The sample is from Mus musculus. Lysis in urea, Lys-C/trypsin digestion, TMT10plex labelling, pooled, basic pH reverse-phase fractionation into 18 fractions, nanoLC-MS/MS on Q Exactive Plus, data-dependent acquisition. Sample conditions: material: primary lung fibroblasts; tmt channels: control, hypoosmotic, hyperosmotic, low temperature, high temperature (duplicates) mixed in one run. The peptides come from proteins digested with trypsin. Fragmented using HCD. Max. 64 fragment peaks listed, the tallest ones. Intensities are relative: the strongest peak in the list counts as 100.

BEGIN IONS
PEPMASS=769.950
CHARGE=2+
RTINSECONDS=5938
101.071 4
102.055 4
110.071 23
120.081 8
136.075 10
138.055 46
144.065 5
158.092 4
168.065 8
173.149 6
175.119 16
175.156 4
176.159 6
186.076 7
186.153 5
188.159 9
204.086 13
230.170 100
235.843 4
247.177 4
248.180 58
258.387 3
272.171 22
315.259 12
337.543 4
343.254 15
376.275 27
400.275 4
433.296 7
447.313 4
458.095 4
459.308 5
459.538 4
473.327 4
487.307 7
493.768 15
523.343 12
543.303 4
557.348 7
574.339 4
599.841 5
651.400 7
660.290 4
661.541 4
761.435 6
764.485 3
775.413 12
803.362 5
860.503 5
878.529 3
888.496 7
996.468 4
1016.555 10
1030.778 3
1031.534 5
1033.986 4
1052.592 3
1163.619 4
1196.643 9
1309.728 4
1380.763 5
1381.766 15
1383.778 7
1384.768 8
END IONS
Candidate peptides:
- (tmt)-LGSSSNLQFK(tmt) 99%
Modifications: a TMT 6/10/11-plex tag on the N-terminus and a TMT 6/10/11-plex tag on K10
Formula: C63[13C]8H117N15[15N]2O20
Intensity explained: 41%
Bonds covered: 9 of 9
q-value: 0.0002
Species: Mus musculus
Measured neutral mass: 1537.885 Da
Order taken from the database: none
Marked peaks: imm Q at 101.071 | imm F at 120.081 | intact tag at 230.170 | a_1 at 315.259 | b_1 at 343.254 | y_1 at 376.275 | b_2 at 400.275 | a_3 at 459.308 | b_3 at 487.307 | y_2 at 523.343 | b_4 at 574.339 | y_3 at 651.400 | precursor-NH3++ at 761.435 | y_4 at 764.485 | b_6 at 775.413 | a_7 at 860.503 | y_5 at 878.529 | b_7 at 888.496 | b_8 at 1016.555 | y_7 at 1052.592 | b_9 at 1163.619 | y_9 at 1196.643